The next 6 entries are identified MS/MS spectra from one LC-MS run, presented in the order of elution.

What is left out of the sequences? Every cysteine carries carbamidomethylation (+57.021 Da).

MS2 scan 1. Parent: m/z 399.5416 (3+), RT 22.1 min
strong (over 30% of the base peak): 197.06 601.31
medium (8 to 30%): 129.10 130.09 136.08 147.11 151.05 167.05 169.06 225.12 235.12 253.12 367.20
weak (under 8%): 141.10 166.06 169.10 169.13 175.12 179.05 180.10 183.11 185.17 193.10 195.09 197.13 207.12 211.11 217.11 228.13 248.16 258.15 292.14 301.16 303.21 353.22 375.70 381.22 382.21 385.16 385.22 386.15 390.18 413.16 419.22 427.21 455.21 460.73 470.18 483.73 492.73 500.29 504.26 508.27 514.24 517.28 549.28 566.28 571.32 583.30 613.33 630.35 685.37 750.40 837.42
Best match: VLM[+15.9949]SHDIHTK
Est. probability: 90%
PTMs: oxidation on M3
Calculated monoisotopic mass: 1195.6019 Da
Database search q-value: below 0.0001
Protein: Phosphotriesterase-related protein (100526775, E5LAN2)
Residues: 293-302
Neutral mass: 1195.603 Da
Identified fragments: 147.11 = y1 | 248.16 = y2 | 385.22 = y3 | 613.33 = y5 | 750.40 = y6 | 375.70 = y6++ | 837.42 = y7 | 419.22 = y7++ | 492.73 = y8++ | 549.28 = y9++ | 129.10 = y1-H2O | 130.09 = y1-NH3 | 460.73 = y8-CH4SO++ | 483.73 = y8-H2O++ | 517.28 = y9-CH4SO++ | 566.28 = b5-H2O | 185.17 = a2

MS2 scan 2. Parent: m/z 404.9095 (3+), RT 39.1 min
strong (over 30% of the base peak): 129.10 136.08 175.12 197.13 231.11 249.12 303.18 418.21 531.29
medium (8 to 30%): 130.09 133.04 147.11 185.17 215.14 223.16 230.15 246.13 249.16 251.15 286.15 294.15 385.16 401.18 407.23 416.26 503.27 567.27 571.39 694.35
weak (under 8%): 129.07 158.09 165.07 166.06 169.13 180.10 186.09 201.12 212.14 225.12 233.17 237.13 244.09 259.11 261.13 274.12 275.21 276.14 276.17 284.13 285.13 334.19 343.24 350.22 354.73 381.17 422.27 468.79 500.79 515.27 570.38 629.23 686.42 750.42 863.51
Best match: VIHLTNLM[+15.9949]KK
Est. probability: 90%
PTMs: oxidation on M8
Calculated monoisotopic mass: 1211.7060 Da
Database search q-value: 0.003
Neutral mass: 1211.707 Da
Identified fragments: 147.11 = y1 | 275.21 = y2 | 750.42 = y6 | 863.51 = y7 | 500.79 = y8++ | 334.19 = y8+++ | 350.22 = b3 | 129.10 = y1-H2O | 130.09 = y1-NH3 | 686.42 = y6-CH4SO | 468.79 = y8-CH4SO++ | 185.17 = a2

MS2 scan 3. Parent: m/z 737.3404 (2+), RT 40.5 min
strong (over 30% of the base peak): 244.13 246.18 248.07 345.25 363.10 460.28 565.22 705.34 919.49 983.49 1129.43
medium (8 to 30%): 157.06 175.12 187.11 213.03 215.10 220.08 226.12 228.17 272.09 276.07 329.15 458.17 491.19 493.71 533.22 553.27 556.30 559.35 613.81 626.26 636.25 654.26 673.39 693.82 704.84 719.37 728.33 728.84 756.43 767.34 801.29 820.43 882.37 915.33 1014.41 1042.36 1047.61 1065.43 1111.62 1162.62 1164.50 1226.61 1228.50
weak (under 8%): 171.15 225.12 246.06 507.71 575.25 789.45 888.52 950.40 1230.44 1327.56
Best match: SCDKYM[+15.9949]NVDVVK
Est. probability: 99%
PTMs: oxidation on M6
Calculated monoisotopic mass: 1472.6640 Da
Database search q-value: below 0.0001
Neutral mass: 1472.666 Da
Identified fragments: 246.18 = y2 | 345.25 = y3 | 460.28 = y4 | 559.35 = y5 | 673.39 = y6 | 820.43 = y7 | 983.49 = y8 | 556.30 = y9++ | 1226.61 = y10 | 613.81 = y10++ | 693.82 = y11++ | 248.07 = b2 | 363.10 = b3 | 491.19 = b4 | 654.26 = b5 | 801.29 = b6 | 915.33 = b7 | 458.17 = b7++ | 1014.41 = b8 | 507.71 = b8++ | 1129.43 = b9 | 565.22 = b9++ | 1228.50 = b10 | 1327.56 = b11 | 228.17 = y2-H2O | 756.43 = y7-CH4SO | 919.49 = y8-CH4SO | 1162.62 = y10-CH4SO | 636.25 = b5-H2O | 950.40 = b8-CH4SO | 1065.43 = b9-CH4SO | 1164.50 = b10-CH4SO | 220.08 = a2 | 626.26 = a5 | 705.34 = precursor-CH4SO++ | 728.33 = precursor-H2O++ | 187.11 = internal VD-CO | 215.10 = internal VD | 244.13 = internal DK | 276.07 = internal CD | 329.15 = internal NVD | 728.84 = precursor-H2O++ isotope

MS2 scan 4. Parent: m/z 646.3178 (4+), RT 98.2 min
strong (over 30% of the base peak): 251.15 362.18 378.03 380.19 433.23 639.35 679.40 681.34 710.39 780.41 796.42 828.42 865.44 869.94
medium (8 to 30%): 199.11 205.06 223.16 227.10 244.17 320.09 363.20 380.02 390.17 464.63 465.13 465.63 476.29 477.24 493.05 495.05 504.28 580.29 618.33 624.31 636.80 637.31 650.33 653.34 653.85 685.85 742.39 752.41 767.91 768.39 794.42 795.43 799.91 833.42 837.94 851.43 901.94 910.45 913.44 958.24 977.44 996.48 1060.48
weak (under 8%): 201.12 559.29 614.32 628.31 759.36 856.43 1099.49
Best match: HLEPFGVM[+15.9949]GDLATTM[+15.9949]RDPLFFR
Est. probability: 99%
PTMs: oxidation on M8 and oxidation on M15
Calculated monoisotopic mass: 2581.2458 Da
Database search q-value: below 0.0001
Protein: tyrosinase (A0A8R2R5Q3)
Residues: 383-404
Neutral mass: 2581.242 Da
Identified fragments: 679.40 = y5 | 794.42 = y6 | 650.33 = y10++ | 685.85 = y11++ | 742.39 = y12++ | 799.91 = y13++ | 828.42 = y14++ | 901.94 = y15++ | 251.15 = b2 | 380.19 = b3 | 624.31 = b5 | 681.34 = b6 | 780.41 = b7 | 1099.49 = b10 | 618.33 = y10-CH4SO++ | 653.85 = y11-CH4SO++ | 710.39 = y12-CH4SO++ | 767.91 = y13-CH4SO++ | 796.42 = y14-CH4SO++ | 869.94 = y15-CH4SO++ | 362.18 = b3-H2O | 223.16 = a2 | 653.34 = a6 | 752.41 = a7 | 320.09 = internal M[+15.9949]GD

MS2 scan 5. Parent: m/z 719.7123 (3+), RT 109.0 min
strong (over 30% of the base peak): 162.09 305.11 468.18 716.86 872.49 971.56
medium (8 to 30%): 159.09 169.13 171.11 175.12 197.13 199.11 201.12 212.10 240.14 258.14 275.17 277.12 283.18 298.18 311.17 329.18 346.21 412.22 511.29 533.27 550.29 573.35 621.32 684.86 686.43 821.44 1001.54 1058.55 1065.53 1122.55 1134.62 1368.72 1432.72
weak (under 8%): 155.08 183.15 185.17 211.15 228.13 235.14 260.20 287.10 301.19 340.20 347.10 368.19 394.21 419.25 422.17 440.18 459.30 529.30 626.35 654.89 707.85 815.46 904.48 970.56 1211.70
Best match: VASAVTPVPGGVGPM[+15.9949]TVAMLMR
Est. probability: 99%
PTMs: oxidation on M15
Calculated monoisotopic mass: 2156.1156 Da
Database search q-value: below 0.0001
Neutral mass: 2156.115 Da
Identified fragments: 175.12 = y1 | 419.25 = y3 | 550.29 = y4 | 621.32 = y5 | 821.44 = y7 | 1065.53 = y9 | 533.27 = y9++ | 1122.55 = y10 | 1432.72 = y14 | 716.86 = y14++ | 171.11 = b2 | 258.14 = b3 | 329.18 = b4 | 529.30 = b6 | 626.35 = b7 | 904.48 = y8-CH4SO | 1058.55 = y10-CH4SO | 1368.72 = y14-CH4SO | 684.86 = y14-CH4SO++ | 707.85 = y14-H2O++ | 240.14 = b3-H2O | 311.17 = b4-H2O | 511.29 = b6-H2O | 301.19 = a4 | 212.10 = internal PGG | 298.18 = internal VTP | 368.19 = internal PGGVG

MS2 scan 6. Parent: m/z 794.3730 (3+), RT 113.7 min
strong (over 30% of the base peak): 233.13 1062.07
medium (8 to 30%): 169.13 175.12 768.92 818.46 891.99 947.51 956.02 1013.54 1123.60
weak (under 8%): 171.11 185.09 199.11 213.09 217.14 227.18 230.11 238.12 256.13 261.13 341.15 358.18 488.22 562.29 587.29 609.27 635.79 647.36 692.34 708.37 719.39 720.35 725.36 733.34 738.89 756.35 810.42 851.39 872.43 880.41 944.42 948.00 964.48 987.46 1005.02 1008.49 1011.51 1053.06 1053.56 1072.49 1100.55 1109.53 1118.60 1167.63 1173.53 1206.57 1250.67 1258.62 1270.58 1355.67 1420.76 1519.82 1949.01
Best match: LAMQEFMIFPTGASTFSEAM[+15.9949]R
Est. probability: 90%
PTMs: oxidation on M20
Calculated monoisotopic mass: 2380.0902 Da
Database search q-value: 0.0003
Neutral mass: 2380.097 Da
Identified fragments: 175.12 = y1 | 609.27 = y5 | 756.35 = y6 | 944.42 = y8 | 1072.49 = y10 | 1173.53 = y11 | 1270.58 = y12 | 635.79 = y12++ | 720.35 = b6 | 851.39 = b7 | 964.48 = b8 | 692.34 = y6-CH4SO | 1008.49 = y10-CH4SO | 1109.53 = y11-CH4SO

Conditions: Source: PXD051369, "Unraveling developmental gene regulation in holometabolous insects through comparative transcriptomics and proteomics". Sampled organism(s): Bombyx mori. Conditions of this sample: material: whole animal; time: pupa, day 3 post-pupation; stage: pupa. Protease for the digest: trypsin. Instrument = Orbitrap Exploris 480; fragmentation = HCD.